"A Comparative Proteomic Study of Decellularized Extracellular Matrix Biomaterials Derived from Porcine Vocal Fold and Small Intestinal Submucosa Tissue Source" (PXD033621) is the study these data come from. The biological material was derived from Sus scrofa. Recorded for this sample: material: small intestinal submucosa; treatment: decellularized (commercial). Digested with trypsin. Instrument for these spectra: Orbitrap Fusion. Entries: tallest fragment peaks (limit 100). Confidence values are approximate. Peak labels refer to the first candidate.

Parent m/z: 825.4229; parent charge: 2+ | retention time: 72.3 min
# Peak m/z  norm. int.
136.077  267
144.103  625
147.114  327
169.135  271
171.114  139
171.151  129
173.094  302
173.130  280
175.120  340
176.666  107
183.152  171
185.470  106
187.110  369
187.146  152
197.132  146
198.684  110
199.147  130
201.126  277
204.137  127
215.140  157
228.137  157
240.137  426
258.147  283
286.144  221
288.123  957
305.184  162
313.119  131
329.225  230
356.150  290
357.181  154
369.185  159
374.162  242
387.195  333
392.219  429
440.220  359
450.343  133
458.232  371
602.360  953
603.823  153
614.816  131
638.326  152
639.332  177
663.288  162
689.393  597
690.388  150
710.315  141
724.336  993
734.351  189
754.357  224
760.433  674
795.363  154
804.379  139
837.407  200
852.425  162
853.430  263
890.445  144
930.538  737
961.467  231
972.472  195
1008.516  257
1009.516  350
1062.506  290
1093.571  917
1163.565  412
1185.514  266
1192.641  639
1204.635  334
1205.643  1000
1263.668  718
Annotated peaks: 147.114 (y1), 171.114 (int VA), 173.094 (b2), 173.130 (int LS-CO), 187.110 (y2-NH3), 201.126 (int LS), 204.137 (y2), 286.144 (int ADV), 288.123 (b3), 305.184 (y3), 357.181 (int ADVA), 369.185 (b4-H2O), 387.195 (b4), 392.219 (y4), 440.220 (b5-H2O), 458.232 (b5), 602.360 (y6), 689.393 (y7), 760.433 (y8), 890.445 (b9), 930.538 (y10), 1093.571 (y11), 1192.641 (y12), 1263.668 (y13)
Proposed peptide: TADVAVM[Dioxidation]GLASPLSTGK, probability 0.90
Modifications: dioxidation on M7
Chemical formula: C69H120N18O26S
Calculated mass: 1648.8342 Da
Precursor mass error: -1.8 ppm
Backbone bonds with an ion: 13 of 16
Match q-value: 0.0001
Observed mass: 1648.831 Da
Order taken from the database: T1-A2, G8-L9, P12-L13